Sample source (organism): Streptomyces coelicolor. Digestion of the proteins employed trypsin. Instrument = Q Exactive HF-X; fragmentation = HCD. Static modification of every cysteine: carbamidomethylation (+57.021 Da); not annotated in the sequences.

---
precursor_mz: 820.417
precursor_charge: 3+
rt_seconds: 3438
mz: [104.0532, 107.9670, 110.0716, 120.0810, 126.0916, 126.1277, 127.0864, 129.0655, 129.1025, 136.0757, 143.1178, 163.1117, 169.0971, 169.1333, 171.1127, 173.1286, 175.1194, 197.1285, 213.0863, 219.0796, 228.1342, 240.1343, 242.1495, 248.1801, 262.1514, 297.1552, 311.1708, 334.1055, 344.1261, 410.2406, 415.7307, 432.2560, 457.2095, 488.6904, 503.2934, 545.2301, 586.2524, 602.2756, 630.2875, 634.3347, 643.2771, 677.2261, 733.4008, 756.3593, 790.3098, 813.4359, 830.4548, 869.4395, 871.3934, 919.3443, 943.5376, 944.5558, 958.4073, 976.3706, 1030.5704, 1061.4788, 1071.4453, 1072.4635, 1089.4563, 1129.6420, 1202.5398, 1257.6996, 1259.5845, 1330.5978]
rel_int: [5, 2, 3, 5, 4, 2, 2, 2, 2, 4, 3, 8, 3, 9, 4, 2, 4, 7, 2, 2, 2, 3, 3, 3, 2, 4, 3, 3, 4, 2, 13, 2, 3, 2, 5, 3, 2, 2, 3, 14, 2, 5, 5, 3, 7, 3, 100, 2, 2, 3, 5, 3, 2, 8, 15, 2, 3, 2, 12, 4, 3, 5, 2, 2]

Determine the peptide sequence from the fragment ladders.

The precursor at m/z 820.417 with charge 3+ has a neutral mass of 2458.229 Da.

y series, read from the C-terminus, starting from water plus a proton (19.018):
y1 175.1194: +156.1016 = R
y2 262.1514: +87.0320 = S
y? 432.2560: +170.1046 = a gap that could be A + V, or G + L/I
y? 503.2934: +71.0374 = A
y? 634.3347: +131.0413 = M
y? 733.4008: +99.0661 = V
y? 830.4548: +97.0540 = P
y? 943.5376: +113.0828 = L/I
y? 1030.5704: +87.0328 = S
y? 1129.6420: +99.0716 = V
y? 1257.6996: +128.0576 = a gap that could be Q, or A + G
Remaining mass between the last y ion and MH+: 1201.54 = residues left unassigned

b fragments, read from the N-terminus, starting with one proton (1.007):
b2 219.0796: +218.0723 = a gap that could be A + M(+15.99), or M + S
b3 334.1055: +115.0259 = D
b? 677.2261: +343.1206 = residues left unassigned
b? 790.3098: +113.0837 = L/I
b? 919.3443: +129.0345 = E
b? 976.3706: +57.0263 = G
b? 1089.4563: +113.0857 = L/I
b? 1202.5398: +113.0835 = L/I
b? 1330.5978: +128.0580 = a gap that could be Q, or A + G

These steps get as far as [gap 218.0723]D[gap 343.1206]LEGLL[gap 128.0580]VSLPVMA[gap 170.1046]SR, leaving the gaps open. I and L are not distinguished.

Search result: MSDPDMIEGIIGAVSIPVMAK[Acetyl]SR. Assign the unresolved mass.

MS accounts for the 218.0723 gap (calc. 218.073).
PDM accounts for the 343.1206 gap (calc. 343.120).
GA accounts for the 128.0580 gap (calc. 128.059).
K[Acetyl] accounts for the 170.1046 gap (calc. 170.106).
Whole peptide: calculated 2458.227 Da, measured 2458.229.

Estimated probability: 0.99
Interpreted peaks: immonium M = 104.0532, immonium K(ac)-17 = 126.0916, GA internal = 129.0655, immonium K(ac) = 143.1178, PV-28 internal = 169.1333, GI internal = 171.1127, y1 = 175.1194, PV internal = 197.1285, DP internal = 213.0863, b2 = 219.0796, GAV internal = 228.1342, AK[Acetyl] internal = 242.1495, y2 = 262.1514, b3 = 334.1055, PDM internal = 344.1261, y7^2 = 415.7307, y3 = 432.2560, PDMI internal = 457.2095, y4 = 503.2934, PDMIE internal = 586.2524, y5 = 634.3347, PDMIEG internal = 643.2771, b6 = 677.2261, y6 = 733.4008, b7 = 790.3098, y7-17 = 813.4359, y7 = 830.4548, b8 = 919.3443, y8 = 943.5376, b9 = 976.3706, y9 = 1030.5704, b10-18 = 1071.4453, b10 = 1089.4563, y10 = 1129.6420, b11 = 1202.5398, y12 = 1257.6996, b13 = 1330.5978